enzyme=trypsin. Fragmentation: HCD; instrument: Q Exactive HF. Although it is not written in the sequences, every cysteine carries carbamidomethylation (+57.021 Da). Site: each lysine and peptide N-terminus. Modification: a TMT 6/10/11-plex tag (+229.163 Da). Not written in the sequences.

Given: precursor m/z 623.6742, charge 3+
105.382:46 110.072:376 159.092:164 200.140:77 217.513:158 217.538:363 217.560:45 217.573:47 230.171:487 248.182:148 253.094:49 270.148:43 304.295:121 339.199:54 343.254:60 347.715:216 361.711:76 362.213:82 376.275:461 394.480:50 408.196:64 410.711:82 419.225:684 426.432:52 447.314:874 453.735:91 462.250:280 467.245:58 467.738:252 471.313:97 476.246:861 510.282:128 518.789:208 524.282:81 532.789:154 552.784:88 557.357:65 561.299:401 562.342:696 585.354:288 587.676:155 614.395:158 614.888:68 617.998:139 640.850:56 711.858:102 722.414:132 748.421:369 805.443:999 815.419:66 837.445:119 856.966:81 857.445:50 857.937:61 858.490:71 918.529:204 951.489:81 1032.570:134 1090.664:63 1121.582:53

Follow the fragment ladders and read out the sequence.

Given a precursor m/z of 623.6742 and a charge of 3+, the neutral mass equals 1868.001 Da.

Stepping through the y ions from the C-terminus, beginning from water plus a proton (19.018):
y1 376.275: +357.257 = K(+229.16)
y2 447.314: +71.039 = A
y3 562.342: +115.028 = D
y4 748.421: +186.079 = W
y5 805.443: +57.022 = G
y6 918.529: +113.086 = L/I
y7 1032.570: +114.041 = N
From: last y ion; to: whole peptide (MH+); difference: 836.44 = a gap (residues unknown)

b series from the N-terminal end, starting value H+ (1.007):
b1 343.254: +342.247 = L/I with the terminal +229.16
b2 471.313: +128.059 = Q
b3 585.354: +114.041 = N
b4 722.414: +137.060 = H
b5 837.445: +115.031 = D
b6 951.489: +114.044 = N
b8 1121.582: +170.093 = a gap (could be A + V, or G + L/I, in either order)

The matching peptide is IQNHDNLGWDAK; 1867.995 Da is its calculated mass. Caveat: nothing in these steps tells L from I.

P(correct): 99%
Fragment ions: Imm-H = 110.072, Imm-W = 159.092, cleaved tag = 230.171, int. HD = 253.094, b_1 = 343.254, b_4^2+ = 361.711, y_1 = 376.275, b_5-NH3^2+ = 410.711, b_5^2+ = 419.225, y_2 = 447.314, b_6-H2O^2+ = 467.245, b_6-NH3^2+ = 467.738, b_2 = 471.313, b_6^2+ = 476.246, b_7-NH3^2+ = 524.282, b_7^2+ = 532.789, b_8-NH3^2+ = 552.784, a_3 = 557.357, b_8^2+ = 561.299, y_3 = 562.342, b_3 = 585.354, parent-NH3^3+ = 617.998, b_10^2+ = 711.858, b_4 = 722.414, y_4 = 748.421, y_5 = 805.443, b_5 = 837.445, y_6 = 918.529, b_6 = 951.489, y_7 = 1032.570, b_8 = 1121.582